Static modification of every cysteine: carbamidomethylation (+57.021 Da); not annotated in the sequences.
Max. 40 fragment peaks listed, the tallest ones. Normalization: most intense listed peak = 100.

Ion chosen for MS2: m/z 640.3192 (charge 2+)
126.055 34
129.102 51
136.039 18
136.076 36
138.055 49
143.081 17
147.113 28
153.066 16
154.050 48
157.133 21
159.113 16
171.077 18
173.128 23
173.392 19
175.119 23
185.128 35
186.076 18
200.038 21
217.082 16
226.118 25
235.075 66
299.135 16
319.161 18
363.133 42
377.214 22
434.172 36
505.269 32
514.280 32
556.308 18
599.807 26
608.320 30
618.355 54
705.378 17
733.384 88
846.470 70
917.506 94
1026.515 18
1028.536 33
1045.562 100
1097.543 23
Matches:
- SM(+15.99)QALDIQTTR, very strong
Modified residues: oxidation on M2
Chemical formula: C51H90N16O20S
Monoisotopic mass: 1278.6238 Da
Mass error: +0.0 ppm
Matched intensity: 59%
Backbone bonds with an ion: 8 of 10
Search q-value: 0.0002
Precursor neutral mass: 1278.624 Da
Residues the ladder does not order: S1-M2
Marked peaks: internal AL-CO = 157.133 | b2-CH4SO = 171.077 | y1 = 175.119 | internal AL = 185.128 | b2 = 235.075 | b3-CH4SO = 299.135 | b3 = 363.133 | y3 = 377.214 | b4 = 434.172 | y4 = 505.269 | y9-H2O^2 = 514.280 | precursor-CH4SO^2 = 608.320 | y5 = 618.355 | y6 = 733.384 | y7 = 846.470 | y8 = 917.506 | y9-NH3 = 1028.536 | y9 = 1045.562

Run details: Fecal microbes isolated by differential centrifugation; triflic acid protein extraction, reduction, alkylation, trypsin digestion (or FP-probe streptavidin enrichment); C18 desalting; 4 h nano C18 gradient; Orbitrap Fusion DDA, MS1 120K, MS2 30K. The sample: organism: human gut microbiota; material: fecal microbes (stool). The peptides come from proteins digested with trypsin. Mass spectrometer: Orbitrap Fusion. Fragmentation method: HCD.